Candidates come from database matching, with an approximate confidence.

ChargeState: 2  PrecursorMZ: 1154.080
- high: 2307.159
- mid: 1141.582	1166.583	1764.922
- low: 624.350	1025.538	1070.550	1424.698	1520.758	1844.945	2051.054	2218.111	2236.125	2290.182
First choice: AGEGLDALRPADAPWPARPFEA
Confidence: probable, 90%
Modified residues: none
Chemical formula: C104H155N29O31
Matched intensity: 95%
Bond coverage: 9 of 21
Observed mass: 2306.145 Da
Order not fixed by the main ion series: G2-E3, G4-D6, A7-R9, P10-D12, P14-W15, P16-R18, P19-E21
Peak assignments:
1025.54	y19++
1070.55	y9
1141.58	y10
1166.58	b12
1424.70	y13
1520.76	b15
1764.92	y16
1844.95	b18
2218.11	b21
2236.13	y21
2307.16	precursor

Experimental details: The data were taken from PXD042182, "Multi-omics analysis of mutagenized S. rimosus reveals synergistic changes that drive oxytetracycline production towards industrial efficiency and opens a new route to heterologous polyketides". organism=Streptomyces rimosus subsp. rimosus. Conditions of this sample: material: cells. The peptides result from digestion with trypsin. Instrument of acquisition: Q Exactive HF. Fragments with a clear isotope pattern were recalculated as singly charged ions.